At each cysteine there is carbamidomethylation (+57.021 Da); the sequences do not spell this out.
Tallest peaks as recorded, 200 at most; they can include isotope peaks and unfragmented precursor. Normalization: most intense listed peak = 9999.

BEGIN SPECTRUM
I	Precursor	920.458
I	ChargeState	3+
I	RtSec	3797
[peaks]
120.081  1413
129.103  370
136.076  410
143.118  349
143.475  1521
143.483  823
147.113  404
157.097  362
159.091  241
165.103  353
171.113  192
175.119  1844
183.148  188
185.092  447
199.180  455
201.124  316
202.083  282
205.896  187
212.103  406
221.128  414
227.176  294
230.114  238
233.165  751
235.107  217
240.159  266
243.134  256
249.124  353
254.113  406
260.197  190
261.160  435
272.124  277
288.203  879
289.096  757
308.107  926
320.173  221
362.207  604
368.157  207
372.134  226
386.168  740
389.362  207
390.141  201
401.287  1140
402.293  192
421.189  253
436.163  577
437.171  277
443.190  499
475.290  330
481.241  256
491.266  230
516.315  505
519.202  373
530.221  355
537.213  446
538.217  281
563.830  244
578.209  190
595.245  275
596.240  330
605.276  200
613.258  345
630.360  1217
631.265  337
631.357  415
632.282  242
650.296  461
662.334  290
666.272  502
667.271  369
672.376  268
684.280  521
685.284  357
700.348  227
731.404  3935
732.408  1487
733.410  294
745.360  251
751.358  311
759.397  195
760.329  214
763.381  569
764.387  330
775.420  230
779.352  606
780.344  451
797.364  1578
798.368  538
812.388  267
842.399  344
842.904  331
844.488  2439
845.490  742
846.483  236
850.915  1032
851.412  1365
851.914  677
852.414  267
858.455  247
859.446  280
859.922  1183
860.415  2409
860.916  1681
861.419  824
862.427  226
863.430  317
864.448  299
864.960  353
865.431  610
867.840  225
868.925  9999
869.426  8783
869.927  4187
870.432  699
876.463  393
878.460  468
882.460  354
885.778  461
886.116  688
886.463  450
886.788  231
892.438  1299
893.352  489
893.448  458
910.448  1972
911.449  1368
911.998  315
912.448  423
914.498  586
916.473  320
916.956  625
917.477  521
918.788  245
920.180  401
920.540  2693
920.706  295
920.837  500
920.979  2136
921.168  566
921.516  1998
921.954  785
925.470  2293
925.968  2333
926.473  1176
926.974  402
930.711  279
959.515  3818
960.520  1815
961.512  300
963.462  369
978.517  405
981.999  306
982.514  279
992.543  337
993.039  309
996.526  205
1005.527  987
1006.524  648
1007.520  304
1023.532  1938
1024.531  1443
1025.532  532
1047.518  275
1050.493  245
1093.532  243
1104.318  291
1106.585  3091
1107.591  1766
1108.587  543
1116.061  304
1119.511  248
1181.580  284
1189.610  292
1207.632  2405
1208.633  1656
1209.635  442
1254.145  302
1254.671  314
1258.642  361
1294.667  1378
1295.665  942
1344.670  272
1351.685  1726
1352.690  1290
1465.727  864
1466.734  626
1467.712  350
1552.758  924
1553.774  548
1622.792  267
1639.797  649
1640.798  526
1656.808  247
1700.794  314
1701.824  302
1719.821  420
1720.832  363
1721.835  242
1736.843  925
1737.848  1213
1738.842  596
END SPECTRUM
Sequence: FCQTFILLPSSNGSTFDITNDIIR, probability 99%
Chemical formula: C123H191N31O39S; Matched intensity: 68%; Cleavages seen: 20 of 23; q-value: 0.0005; Precursor neutral mass: 2758.352 Da
Fragment assignments: 175.119 y1 +R | 288.203 y2 +I | 401.287 y3 +I | 516.315 y4 +D | 630.360 y5 +N | 731.404 y6 +T | 844.488 y7 +I | 959.515 y8 +D | 1106.585 y9 +F | 1351.685 y12 +GST | 1639.797 y15 +SSN | 1736.843 y16 +P | 868.925 y16++ | 925.470 y17++ +L | 308.107 b2 +FC | 436.163 b3 +Q | 537.213 b4 +T | 684.280 b5 +F | 797.364 b6 +I | 910.448 b7 +L | 1023.532 b8 +L | 1465.727 b13 | 1552.758 b14 +S | 1719.821 y16-NH3 | 859.922 y16-H2O++ | 860.415 y16-NH3++ | 916.473 y17-H2O++ | 916.956 y17-NH3++ | 519.202 b4-H2O | 666.272 b5-H2O | 779.352 b6-H2O | 780.344 b6-NH3 | 892.438 b7-H2O | 1005.527 b8-H2O | 1189.610 b10-H2O | 882.460 a7 | 157.097 int(PS-CO) | 185.092 int(PS) | 199.180 int(IL-CO) | 202.083 int(SN) | 212.103 int(QT-H2O) | 221.128 int(TF-CO) | 227.176 int(IL) | 230.114 int(QT) | 233.165 int(FI-CO) | 249.124 int(TF) | 254.113 int(PSS-H2O) | 261.160 int(FI) | 272.124 int(PSS) | 289.096 int(CQ) | 362.207 int(TFI) | 372.134 int(CQT-H2O) | 386.168 int(PSSN) | 390.141 int(CQT) | 443.190 int(PSSNG) | 475.290 int(TFIL) | 530.221 int(PSSNGS) | 120.081 F immonium | 402.293 y3 M+1 | 437.171 b3 M+1 | 538.217 b4 M+1 | 667.271 b5-H2O M+1 | 685.284 b5 M+1 | 732.408 y6 M+1 | 733.410 y6 M+2 | 798.368 b6 M+1 | 845.490 y7 M+1 | 860.916 y16-NH3++ M+1 | 861.419 y16-NH3++ M+2 | 869.426 y16++ M+1 | 869.927 y16++ M+2 | 870.432 y16++ M+3 | 893.448 b7-H2O M+1 | 911.449 b7 M+1 | 912.448 b7 M+2 | 925.968 y17++ M+1 | 926.473 y17++ M+2 | 926.974 y17++ M+3 | 960.520 y8 M+1 | 1006.524 b8-H2O M+1 | 1007.520 b8-H2O M+2 | 1024.531 b8 M+1 | 1025.532 b8 M+2 | 1107.591 y9 M+1 | 1108.587 y9 M+2 | 1352.690 y12 M+1 | 1466.734 b13 M+1 | 1553.774 b14 M+1 | 1640.798 y15 M+1 | 1720.832 y16-NH3 M+1 | 1721.835 y16-NH3 M+2 | 1737.848 y16 M+1 | 1738.842 y16 M+2

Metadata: Digestion enzyme: trypsin. Measured on Orbitrap Ascend.